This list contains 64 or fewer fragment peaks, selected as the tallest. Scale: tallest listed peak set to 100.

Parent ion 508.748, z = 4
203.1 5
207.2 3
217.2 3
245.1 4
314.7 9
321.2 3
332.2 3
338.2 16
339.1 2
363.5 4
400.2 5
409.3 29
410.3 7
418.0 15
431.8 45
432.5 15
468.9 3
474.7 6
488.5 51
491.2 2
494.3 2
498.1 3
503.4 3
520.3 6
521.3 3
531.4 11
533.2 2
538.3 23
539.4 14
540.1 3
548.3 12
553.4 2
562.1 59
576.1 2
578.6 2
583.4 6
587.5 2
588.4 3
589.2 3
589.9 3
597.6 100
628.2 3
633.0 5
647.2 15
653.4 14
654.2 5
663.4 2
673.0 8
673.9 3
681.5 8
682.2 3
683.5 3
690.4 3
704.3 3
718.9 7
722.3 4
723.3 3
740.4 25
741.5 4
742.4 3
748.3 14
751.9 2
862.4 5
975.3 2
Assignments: y2 338.2 | y3 409.3 | y4 538.3 | y5 653.4 | y6 740.4 | b3 400.2 | b4 531.4 | b5^2+ 314.7 | b7 862.4 | b8^2+ 488.5 | b9^2+ 562.1 | b10^2+ 597.6 | b11^2+ 647.2 | b12^2+ 690.4 | b13^2+ 748.3 | y2-17 321.2 | y6-18 722.3 | b7^2+ or b11^3+ 431.8 | y3 M+1 410.3 | y5 M+1 654.2 | y6 M+1 741.5
Assignment: RNEMPPHLFAVSDEAYR (confident, 99%)
Molecular formula: C89H134N26O27S
Bonds covered: 12 of 16
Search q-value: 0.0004
Neutral mass: 2030.963 Da
Stretches of unproven order: R1-E3, P6-H7, Y16-R17

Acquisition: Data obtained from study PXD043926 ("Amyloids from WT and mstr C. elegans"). Source organism: Caenorhabditis elegans. Conditions of this sample: strain: N2; genotype: wild type; material: whole worms; time: young adult; extract: amyloid enrichment (water-recovered, NaCl-precipitated insoluble fraction). The proteins had been digested by trypsin. Instrument used: Orbitrap Fusion Lumos. Fragmentation used: HCD. Low-resolution MS/MS; allow 0.5 m/z on fragment masses.